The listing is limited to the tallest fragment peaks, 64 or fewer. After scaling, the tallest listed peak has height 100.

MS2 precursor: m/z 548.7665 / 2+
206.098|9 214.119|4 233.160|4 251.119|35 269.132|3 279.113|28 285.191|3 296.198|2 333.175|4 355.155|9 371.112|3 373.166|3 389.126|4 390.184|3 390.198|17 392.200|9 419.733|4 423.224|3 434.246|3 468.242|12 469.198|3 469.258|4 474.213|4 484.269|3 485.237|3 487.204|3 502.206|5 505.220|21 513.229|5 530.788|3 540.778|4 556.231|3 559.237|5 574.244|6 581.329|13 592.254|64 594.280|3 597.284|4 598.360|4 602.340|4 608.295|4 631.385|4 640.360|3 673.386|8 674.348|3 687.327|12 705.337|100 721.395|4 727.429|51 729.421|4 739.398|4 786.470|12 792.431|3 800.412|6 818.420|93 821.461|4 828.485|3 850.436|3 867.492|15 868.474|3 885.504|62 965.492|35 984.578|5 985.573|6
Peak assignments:
333.175	y3
390.198	y4
505.220	y5
592.254	y6
705.337	y7
818.420	y8
965.492	y9
279.113	b2
392.200	b3
373.166	y4-NH3
487.204	y5-H2O
574.244	y6-H2O
687.327	y7-H2O
800.412	y8-H2O
251.119	a2
389.126	int(SDGE)
Best hit: MFILSDGEGK
ID confidence: 99%
Formula: C48H77N11O16S; Theoretical neutral mass: 1095.5270 Da; Error: -7.8 ppm; Source protein: Replication protein A 14 kDa subunit (RPA3, P35244); Taxon: Homo sapiens; Precursor neutral mass: 1095.518 Da

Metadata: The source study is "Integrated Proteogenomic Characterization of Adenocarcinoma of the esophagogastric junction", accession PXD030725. The specimen is from Homo sapiens. Conditions of this sample: material: esophagogastric junction tissue. Protein cleavage by trypsin. Instrument = autoflex.